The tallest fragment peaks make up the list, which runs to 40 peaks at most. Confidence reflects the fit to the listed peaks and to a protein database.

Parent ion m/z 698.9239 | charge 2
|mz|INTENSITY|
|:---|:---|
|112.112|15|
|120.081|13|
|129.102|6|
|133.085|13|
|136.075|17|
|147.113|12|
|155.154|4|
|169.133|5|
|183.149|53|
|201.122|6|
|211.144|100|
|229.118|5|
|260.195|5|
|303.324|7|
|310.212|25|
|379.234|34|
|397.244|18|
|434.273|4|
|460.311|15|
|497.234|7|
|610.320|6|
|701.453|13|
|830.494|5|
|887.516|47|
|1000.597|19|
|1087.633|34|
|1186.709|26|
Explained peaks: {"112.112": "a1", "129.102": "y1-18", "147.113": "y1", "183.149": "a2", "201.122": "internal SL", "211.144": "b2", "260.195": "y2", "310.212": "b3", "379.234": "b4-18", "397.244": "b4", "460.311": "y4", "701.453": "y7", "830.494": "y8", "887.516": "y9", "1000.597": "y10", "1087.633": "y11", "1186.709": "y12"}
Top candidate: [+26.0157]-IAVSLGEGAISIIK (confidence 0.85)
Explained intensity: 84% | Protein match: Bifunctional purine biosynthesis protein PurH (purH, B9L973) | Position in protein: 249-262 | Observed mass: 1395.833 Da | Residues the ladder does not order: I1-A2, G8-I10, S11-I12

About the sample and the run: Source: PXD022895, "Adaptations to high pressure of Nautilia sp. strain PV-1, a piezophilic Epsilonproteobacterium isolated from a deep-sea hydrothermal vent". Organism of origin: Nautilia sp. PV-1. Experimental condition: strain: PV-1; material: cells; genome: NZ_CP026530. Proteolysis: trypsin. Mass spectrometer: Q Exactive HF.